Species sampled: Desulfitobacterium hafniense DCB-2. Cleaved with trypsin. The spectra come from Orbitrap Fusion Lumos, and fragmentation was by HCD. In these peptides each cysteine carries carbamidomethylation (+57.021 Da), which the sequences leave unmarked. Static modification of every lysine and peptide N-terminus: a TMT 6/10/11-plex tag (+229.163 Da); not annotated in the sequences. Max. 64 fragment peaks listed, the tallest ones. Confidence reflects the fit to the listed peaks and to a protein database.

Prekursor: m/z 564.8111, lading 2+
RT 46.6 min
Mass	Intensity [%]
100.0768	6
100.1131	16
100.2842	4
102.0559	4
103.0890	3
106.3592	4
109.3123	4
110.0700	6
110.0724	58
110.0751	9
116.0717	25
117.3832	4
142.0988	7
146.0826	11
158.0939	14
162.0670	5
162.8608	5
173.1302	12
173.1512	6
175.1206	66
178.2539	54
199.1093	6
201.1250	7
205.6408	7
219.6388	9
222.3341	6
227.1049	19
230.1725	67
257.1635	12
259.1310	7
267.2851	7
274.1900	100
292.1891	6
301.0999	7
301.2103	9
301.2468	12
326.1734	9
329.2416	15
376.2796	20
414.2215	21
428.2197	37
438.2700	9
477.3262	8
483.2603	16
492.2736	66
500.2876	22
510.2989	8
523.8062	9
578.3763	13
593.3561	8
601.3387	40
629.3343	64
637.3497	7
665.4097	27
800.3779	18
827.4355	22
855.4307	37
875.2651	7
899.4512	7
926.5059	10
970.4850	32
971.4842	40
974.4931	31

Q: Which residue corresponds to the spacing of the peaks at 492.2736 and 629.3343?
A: Observed 137.0607, residue mass 137.0589, matched to histidine (H).

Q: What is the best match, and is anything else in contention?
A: VM(+31.99)HPEVR - 0.90

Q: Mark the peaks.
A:
| m/z | ion |
|---|---|
| 274.1900 | y(2) |
| 230.1725 | whole tag |
| 175.1206 | y(1) |
| 492.2736 | b(2) |
| 629.3343 | b(3) |
| 110.0724 | Imm-H |
| 601.3387 | a(3) |
| 855.4307 | b(5) |
| 428.2197 | b(5)++ |
| 500.2876 | y(4) |
| 827.4355 | a(5) |
| 227.1049 | int PE |
| 800.3779 | y(6) |
| 483.2603 | y(4)-NH3 |
| 329.2416 | b(1) |
| 158.0939 | y(1)-NH3 |
| 301.2468 | a(1) |
| 257.1635 | y(2)-NH3 |
| 326.1734 | int PEV |
| 637.3497 | y(5) |
| 301.0999 | int M(+31.99)H |
| 199.1093 | int PE-CO |
| 102.0559 | Imm-E |

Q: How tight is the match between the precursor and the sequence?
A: Referenced to the computed m/z of 564.8053, the error is +10.3 ppm.

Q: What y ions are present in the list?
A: y1, y2, y4, y5 and y6.